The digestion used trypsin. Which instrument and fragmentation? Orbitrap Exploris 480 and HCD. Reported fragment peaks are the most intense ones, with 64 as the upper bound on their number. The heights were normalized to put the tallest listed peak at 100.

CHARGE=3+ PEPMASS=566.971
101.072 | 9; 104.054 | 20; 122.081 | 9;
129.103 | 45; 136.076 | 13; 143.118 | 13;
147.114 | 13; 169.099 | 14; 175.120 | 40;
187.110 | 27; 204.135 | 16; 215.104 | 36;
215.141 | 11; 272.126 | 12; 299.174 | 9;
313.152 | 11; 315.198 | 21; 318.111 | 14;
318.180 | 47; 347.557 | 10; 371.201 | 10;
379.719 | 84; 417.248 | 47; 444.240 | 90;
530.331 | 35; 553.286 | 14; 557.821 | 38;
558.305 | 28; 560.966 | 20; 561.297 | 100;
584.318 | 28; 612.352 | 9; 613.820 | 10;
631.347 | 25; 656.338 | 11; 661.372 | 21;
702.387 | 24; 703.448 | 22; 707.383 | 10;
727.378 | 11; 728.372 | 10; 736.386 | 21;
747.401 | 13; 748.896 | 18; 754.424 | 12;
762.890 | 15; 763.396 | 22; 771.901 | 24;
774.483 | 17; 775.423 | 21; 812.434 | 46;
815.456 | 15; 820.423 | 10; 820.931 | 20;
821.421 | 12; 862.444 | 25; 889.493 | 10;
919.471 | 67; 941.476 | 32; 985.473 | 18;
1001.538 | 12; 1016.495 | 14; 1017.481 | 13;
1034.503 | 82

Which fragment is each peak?
561.297 = precursor-NH3^3+, 444.240 = y7^2+, 379.719 = y6^2+, 812.434 = b7, 175.120 = y1, 941.476 = b8, 584.318 = b5, 771.901 = y13^2+, 763.396 = y13-NH3^2+, 315.198 = y5^2+, 560.966 = precursor-H2O^3+, 985.473 = y8-NH3, 762.890 = b13^2+, 727.378 = b12^2+, 707.383 = y12^2+, 613.820 = b10^2+, 299.174 = int LQG, 101.072 = imm(Q)

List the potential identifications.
{"RELQGIDEERINAR": "confident, 99%"}
Probable second peptide in the scan: VDGSNMIVNGK (2+, m/z 567.29): 147.114 = y1, 204.135 = y2, 215.104 = b2, 272.126 = b3, 318.180 = y3, 417.248 = y4, 530.331 = y5, 661.372 = y6, 775.423 = y7, 919.471 = y9, 1034.503 = y10